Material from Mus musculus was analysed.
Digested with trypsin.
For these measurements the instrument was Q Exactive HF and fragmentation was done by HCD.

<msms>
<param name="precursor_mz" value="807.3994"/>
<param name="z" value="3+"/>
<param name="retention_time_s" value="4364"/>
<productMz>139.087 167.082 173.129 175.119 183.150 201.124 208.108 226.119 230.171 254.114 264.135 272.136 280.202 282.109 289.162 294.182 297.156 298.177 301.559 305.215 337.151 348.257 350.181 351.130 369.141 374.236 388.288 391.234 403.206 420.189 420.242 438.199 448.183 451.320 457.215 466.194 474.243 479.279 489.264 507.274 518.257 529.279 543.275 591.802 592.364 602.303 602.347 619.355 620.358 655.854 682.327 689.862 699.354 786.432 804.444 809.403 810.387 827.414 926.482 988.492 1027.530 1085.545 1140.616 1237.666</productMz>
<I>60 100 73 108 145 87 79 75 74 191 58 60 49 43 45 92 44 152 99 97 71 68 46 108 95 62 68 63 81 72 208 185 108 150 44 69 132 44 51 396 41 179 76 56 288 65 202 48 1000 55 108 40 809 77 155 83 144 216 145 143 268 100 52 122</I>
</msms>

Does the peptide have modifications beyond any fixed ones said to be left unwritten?
Yes, specifically a TMTpro tag on the N-terminus and phosphorylation on S7.

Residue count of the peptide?
19 residues long.

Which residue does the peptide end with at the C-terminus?
It is arginine (R).

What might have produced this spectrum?
1. (tmtpro)-DSLPSDS(ph)PPITVQPQANNR (confident, 98%)

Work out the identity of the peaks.
  173.13 SL-CO internal
  175.12 y1+
  201.12 SL internal
  226.12 QP internal
  272.14 y2-NH3+
  289.16 y2+
  297.16 PQA internal
  298.18 SLP internal
  305.22 tag ion
  350.18 y6++
  403.21 y3+
  420.24 b1+
  457.22 y4-NH3+
  474.24 y4+
  479.28 a2+
  489.26 b2-H2O+
  507.27 b2+
  592.36 a3+
  602.30 y5+
  602.35 b3-H2O+
  620.36 b3+
  682.33 y6-NH3+
  699.35 y6+
  786.43 b5-H2O+
  804.44 b5+
  810.39 y7-NH3+
  827.41 y7+
  926.48 y8+
  988.49 b7-H3PO4+
  1027.53 y9+
  1085.55 b8-H3PO4+
  1140.62 y10+
  1237.67 y11+

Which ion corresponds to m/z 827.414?
At m/z 827.414: y7+, corresponding to the last 7 residues (QPQANNR), charge 1+.

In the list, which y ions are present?
y1, y2, y3, y4, y5, y6, y7, y8, y9, y10 and y11.

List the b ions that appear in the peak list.
b1, b2, b3 and b5.